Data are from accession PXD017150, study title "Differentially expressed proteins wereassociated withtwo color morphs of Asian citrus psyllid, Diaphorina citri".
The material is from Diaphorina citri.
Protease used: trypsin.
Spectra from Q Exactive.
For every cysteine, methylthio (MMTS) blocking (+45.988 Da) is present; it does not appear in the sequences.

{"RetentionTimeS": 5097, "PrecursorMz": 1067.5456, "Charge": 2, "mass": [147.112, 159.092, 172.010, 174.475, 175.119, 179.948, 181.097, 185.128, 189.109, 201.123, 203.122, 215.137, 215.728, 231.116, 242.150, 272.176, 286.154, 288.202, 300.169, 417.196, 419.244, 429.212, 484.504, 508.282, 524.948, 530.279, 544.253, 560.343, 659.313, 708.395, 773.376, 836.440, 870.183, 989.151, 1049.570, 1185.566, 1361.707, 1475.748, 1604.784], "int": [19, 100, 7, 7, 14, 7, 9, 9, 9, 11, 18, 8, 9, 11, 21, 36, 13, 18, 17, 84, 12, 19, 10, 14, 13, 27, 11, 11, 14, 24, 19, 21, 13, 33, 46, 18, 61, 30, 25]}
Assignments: immonium W at 159.09; b3 at 417.20; y12 at 1361.71; y9 at 1049.57; internal-WI-CO at 272.18; y13 at 1475.75; b4 at 530.28; y14 at 1604.78; y6 at 708.40; b6 at 773.38; internal-WIE at 429.21; y1 at 147.11; a2 at 203.12; internal-WI at 300.17; y4 at 508.28; b5 at 659.31; internal-VW at 286.15; internal-TV at 201.12; b2 at 231.12
Peptide candidates: {"MVWIENPTNPLMTVFDVK": 0.99}
Elemental formula: C98H152N22O27S2; Error: +6.0 ppm; Share of listed intensity explained: 69%; Cleavages seen: 9 of 17; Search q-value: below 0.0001; Measured neutral mass: 2133.077 Da